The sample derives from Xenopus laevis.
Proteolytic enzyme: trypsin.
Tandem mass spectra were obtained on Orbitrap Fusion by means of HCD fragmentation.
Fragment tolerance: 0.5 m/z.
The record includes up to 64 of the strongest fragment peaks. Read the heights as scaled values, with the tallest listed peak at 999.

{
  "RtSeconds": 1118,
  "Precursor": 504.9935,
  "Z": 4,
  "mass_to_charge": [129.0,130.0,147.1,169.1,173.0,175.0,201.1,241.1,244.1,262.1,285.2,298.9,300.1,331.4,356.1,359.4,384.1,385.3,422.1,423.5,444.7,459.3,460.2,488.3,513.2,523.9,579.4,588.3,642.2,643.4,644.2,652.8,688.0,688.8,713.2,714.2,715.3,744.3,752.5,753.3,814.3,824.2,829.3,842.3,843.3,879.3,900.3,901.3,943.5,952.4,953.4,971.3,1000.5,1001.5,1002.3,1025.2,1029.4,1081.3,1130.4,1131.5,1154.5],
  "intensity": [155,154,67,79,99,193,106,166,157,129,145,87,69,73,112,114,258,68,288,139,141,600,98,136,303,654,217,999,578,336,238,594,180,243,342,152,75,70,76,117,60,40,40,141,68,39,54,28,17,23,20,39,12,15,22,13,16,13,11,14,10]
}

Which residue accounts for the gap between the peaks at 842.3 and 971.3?
Spacing 129.0 -> glutamate (E), residue mass 129.0.

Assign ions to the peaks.
| m/z | ion |
|---|---|
| 175.0 | y1 +R |
| 459.3 | y8(2+) |
| 523.9 | y9(2+) +E |
| 588.3 | y10(2+) +E |
| 652.8 | y11(2+) +E |
| 688.8 | y12(2+) +A |
| 753.3 | y13(2+) +E |
| 285.2 | b2 +RQ |
| 384.1 | b3 +V |
| 513.2 | b4 +E |
| 642.2 | b5 +E |
| 713.2 | b6 +A |
| 842.3 | b7 +E |
| 422.1 | b7(2+) |
| 971.3 | b8 +E |
| 829.3 | y7-NH3 |
| 900.3 | y8-NH3 |
| 579.4 | y10-H2O(2+) |
| 824.2 | b7-H2O |
| 129.0 | a1 |
| 356.1 | a3 |
| 814.3 | a7 |
| 385.3 | b3 isotope |
| 714.2 | b6 isotope |
| 843.3 | b7 isotope |
| 901.3 | y8-NH3 isotope |

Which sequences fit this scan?
RQVEEAEEEAQRANAMR
Probability correct: 0.99